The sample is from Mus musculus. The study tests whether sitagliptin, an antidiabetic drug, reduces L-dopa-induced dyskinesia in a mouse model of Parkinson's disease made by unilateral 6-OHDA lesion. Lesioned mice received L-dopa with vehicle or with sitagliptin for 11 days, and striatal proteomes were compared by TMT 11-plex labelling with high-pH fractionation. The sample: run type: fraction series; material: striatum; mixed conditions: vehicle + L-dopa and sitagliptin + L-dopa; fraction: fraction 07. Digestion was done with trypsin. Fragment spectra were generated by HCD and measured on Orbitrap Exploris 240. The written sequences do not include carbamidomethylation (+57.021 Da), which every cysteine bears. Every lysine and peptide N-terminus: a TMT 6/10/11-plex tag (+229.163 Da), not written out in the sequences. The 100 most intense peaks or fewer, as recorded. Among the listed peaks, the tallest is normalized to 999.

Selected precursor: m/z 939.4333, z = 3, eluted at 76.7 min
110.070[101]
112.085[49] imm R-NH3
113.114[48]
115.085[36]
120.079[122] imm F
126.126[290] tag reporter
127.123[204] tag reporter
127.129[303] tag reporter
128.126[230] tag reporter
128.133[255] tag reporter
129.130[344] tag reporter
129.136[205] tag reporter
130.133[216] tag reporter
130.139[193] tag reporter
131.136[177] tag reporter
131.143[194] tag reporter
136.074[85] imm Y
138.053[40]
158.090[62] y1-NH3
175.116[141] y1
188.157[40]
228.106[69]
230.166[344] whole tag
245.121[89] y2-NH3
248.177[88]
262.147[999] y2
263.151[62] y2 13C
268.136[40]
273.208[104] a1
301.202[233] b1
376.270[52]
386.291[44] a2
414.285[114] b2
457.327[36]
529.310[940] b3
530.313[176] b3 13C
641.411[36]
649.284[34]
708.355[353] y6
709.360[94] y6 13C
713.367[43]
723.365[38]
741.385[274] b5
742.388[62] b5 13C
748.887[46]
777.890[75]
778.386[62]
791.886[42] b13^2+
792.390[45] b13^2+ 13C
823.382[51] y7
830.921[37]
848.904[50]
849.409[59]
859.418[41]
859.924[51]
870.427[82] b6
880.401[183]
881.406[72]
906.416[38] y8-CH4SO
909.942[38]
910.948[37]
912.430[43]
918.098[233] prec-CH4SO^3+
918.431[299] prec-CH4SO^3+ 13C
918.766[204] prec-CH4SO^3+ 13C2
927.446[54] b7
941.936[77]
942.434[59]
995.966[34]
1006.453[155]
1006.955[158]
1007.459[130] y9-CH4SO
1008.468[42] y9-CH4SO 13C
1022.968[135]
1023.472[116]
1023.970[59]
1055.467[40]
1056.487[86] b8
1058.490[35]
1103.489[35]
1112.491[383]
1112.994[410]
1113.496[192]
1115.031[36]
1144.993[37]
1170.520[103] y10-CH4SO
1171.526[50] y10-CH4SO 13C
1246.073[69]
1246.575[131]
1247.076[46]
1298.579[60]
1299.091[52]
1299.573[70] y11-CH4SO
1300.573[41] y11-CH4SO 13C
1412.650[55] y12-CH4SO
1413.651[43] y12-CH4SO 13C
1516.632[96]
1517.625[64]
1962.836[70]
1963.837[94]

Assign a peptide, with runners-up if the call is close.
AIDPDEGEAGRLEYTM(+15.99)DALFDSR, 99%

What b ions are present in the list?
b1, b2, b3, b5, b6, b7, b8 and b13.

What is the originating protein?
Cadherin EGF LAG seven-pass G-type receptor 2 (Celsr2, Q9R0M0), residues 205 to 227.